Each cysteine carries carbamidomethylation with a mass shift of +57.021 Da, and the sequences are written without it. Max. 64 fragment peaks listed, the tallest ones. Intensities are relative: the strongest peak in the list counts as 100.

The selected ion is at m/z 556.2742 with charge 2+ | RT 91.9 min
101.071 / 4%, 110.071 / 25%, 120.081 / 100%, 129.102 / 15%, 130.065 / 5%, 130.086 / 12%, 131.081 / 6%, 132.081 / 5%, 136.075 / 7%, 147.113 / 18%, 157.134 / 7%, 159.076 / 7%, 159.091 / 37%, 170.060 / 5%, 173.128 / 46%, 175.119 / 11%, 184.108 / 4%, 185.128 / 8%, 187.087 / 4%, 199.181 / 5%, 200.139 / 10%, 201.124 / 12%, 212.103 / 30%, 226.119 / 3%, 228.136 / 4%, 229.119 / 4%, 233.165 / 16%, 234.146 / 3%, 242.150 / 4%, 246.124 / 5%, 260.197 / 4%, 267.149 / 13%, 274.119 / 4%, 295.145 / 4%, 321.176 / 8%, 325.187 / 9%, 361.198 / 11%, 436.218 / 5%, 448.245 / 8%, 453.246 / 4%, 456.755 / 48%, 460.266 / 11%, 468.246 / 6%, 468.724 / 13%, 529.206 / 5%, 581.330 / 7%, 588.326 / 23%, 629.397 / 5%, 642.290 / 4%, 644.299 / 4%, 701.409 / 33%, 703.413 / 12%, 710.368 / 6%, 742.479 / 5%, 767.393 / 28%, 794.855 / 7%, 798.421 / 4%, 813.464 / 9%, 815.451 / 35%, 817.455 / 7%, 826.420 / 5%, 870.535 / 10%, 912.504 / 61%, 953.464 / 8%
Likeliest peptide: ASWGELFSSK
Confidence in the match: near certain
Modified residues: none
Molecular formula: C51H74N12O16
Monoisotopic mass: 1110.5346 Da
Precursor mass error: -0.7 ppm
Intensity explained: 33%
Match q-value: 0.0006
Neutral mass: 1110.534 Da
Marked peaks: 120.08 F immonium, 129.10 y1-H2O, 130.09 y1-NH3, 131.08 a2, 147.11 y1, 159.08 b2, 159.09 W immonium, 234.15 y2, 321.18 y3, 468.25 y4, 468.72 y8-NH3(2+), 581.33 y5, 644.30 b6, 710.37 y6, 767.39 y7, 953.46 y8

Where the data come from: The peptides result from digestion with trypsin. For these spectra the fragmentation method was HCD.